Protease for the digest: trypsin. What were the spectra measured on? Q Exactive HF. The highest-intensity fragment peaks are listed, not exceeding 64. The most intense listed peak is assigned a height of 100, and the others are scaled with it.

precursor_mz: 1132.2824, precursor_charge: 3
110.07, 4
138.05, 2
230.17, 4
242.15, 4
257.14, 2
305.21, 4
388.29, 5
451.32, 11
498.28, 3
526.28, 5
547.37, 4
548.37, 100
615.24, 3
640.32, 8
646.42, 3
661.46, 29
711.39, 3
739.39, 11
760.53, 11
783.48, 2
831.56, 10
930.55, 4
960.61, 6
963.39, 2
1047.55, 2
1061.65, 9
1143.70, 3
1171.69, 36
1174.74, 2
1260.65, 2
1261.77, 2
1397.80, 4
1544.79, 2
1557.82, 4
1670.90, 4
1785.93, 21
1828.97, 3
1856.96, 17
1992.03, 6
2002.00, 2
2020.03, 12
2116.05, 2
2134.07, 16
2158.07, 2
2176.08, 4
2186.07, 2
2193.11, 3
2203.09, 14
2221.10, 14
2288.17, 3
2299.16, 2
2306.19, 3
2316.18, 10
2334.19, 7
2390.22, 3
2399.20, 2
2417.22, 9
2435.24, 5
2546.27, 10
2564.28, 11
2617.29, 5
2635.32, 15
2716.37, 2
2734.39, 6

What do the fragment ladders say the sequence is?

The precursor's neutral mass is 3393.825 Da, given m/z 1132.2824 and charge 3+.

y series, C-terminal end first, starting from the mass of water plus a proton (19.018):
y1 451.32: +432.30 = K(+304.21)
y2 548.37: +97.05 = P
y3 661.46: +113.09 = L/I
y4 760.53: +99.07 = V
y5 831.56: +71.03 = A
y6 960.61: +129.05 = E
y7 1061.65: +101.04 = T
y8 1174.74: +113.09 = L/I
y9 1261.77: +87.03 = S
What is left from the last y ion to MH+: 2133.06 = residues left unassigned

b series (read from the N-terminus; start 1.007, a proton):
b2 242.15: +241.14 = a gap that may be L/I + Q (this step gives no order)
b4 526.28: +284.13 = a gap that may be F + H (this step gives no order)
b5 640.32: +114.04 = N
b6 739.39: +99.07 = V
b7 1171.69: +432.30 = K(+304.21)
b 1557.82: +386.13 = residues left unassigned
b 1670.90: +113.08 = L/I
b 1785.93: +115.03 = D
b 1856.96: +71.03 = A
b 2020.03: +163.07 = Y
b 2134.07: +114.04 = N
b 2221.10: +87.03 = S
b 2334.19: +113.09 = L/I
b 2435.24: +101.05 = T
b 2564.28: +129.04 = E
b 2635.32: +71.04 = A
b 2734.39: +99.07 = V
Gap between the last b ion and the whole peptide (MH+, less water): 642.43 = residues left unassigned

Together the steps give (241.14 Da)(284.13 Da)NVK(+304.21)(386.13 Da)LDAYNSLTEAVLPK(+304.21), with each open stretch written as its mass. L = Leu or Ile.

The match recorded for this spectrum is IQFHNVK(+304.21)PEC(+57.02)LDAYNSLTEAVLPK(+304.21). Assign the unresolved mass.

241.14 Da is IQ, whose residues add up to 241.143.
284.13 Da is FH, whose residues add up to 284.127.
386.13 Da is PEC(+57.02), whose residues add up to 386.126.
The peptide's calculated mass is 3393.825 Da.

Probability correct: 0.99
Assignments: 451.32 = y1, 548.37 = y2, 661.46 = y3, 760.53 = y4, 831.56 = y5, 960.61 = y6, 1061.65 = y7, 1174.74 = y8, 1261.77 = y9, 242.15 = b2, 526.28 = b4, 640.32 = b5, 739.39 = b6, 1171.69 = b7, 1557.82 = b10, 1670.90 = b11, 1785.93 = b12, 1856.96 = b13, 2020.03 = b14, 2134.07 = b15, 2221.10 = b16, 2334.19 = b17, 2435.24 = b18, 2564.28 = b19, 2635.32 = b20, 2734.39 = b21, 2002.00 = b14-18, 2116.05 = b15-18, 2203.09 = b16-18, 2316.18 = b17-18, 2417.22 = b18-18, 2546.27 = b19-18, 2617.29 = b20-18, 2716.37 = b21-18, 498.28 = a4, 711.39 = a6, 1143.70 = a7, 1828.97 = a13, 1992.03 = a14, 2193.11 = a16, 2306.19 = a17, 615.24 = int(PEC(+57.02)LD), 646.42 = int(NVK(+304.21)), 783.48 = int(HNVK(+304.21)), 110.07 = immonium H, 305.21 = intact tag